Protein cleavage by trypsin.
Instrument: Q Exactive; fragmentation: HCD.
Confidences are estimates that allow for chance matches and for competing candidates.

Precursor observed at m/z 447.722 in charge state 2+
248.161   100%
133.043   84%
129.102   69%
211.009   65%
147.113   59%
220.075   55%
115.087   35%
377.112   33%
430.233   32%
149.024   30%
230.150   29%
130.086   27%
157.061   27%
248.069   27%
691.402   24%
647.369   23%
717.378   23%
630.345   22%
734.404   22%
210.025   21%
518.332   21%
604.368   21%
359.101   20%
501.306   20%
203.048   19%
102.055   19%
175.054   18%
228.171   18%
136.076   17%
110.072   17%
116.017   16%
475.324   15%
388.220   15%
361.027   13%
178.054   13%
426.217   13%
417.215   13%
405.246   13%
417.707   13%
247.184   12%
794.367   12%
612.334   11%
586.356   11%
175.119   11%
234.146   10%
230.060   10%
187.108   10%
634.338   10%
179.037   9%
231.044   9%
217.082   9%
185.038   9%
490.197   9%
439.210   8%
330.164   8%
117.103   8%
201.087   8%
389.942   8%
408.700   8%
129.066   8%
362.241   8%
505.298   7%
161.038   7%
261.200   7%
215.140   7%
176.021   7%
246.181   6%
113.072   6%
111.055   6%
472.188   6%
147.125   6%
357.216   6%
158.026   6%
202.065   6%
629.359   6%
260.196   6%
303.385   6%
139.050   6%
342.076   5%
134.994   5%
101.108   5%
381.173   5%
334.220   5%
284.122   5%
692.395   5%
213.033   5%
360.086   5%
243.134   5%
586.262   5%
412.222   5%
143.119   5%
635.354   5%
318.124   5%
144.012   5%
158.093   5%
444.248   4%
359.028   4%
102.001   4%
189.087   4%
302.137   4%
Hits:
1. C(+57.02)SELR(+0.98)TK: high
Chemical formula: C35H63N11O14S; Share of listed intensity explained: 49%; Order taken from the database: none
Peak identities: 147.113 y1 | 248.161 y2 | 405.246 y3 | 518.332 y4 | 647.369 y5 | 734.404 y6 | 248.069 b2 | 377.112 b3 | 490.197 b4 | 129.102 y1-H2O | 130.086 y1-NH3 | 230.150 y2-H2O | 388.220 y3-NH3 | 501.306 y4-NH3 | 629.359 y5-H2O | 630.345 y5-NH3 | 717.378 y6-NH3 | 230.060 b2-H2O | 359.101 b3-H2O | 472.188 b4-H2O | 133.043 a1 | 220.075 a2 | 439.210 parent-NH3++ | 189.087 int. SE-CO | 215.140 int. EL-CO | 217.082 int. SE | 243.134 int. EL | 330.164 int. SEL | 101.108 immonium K | 102.055 immonium E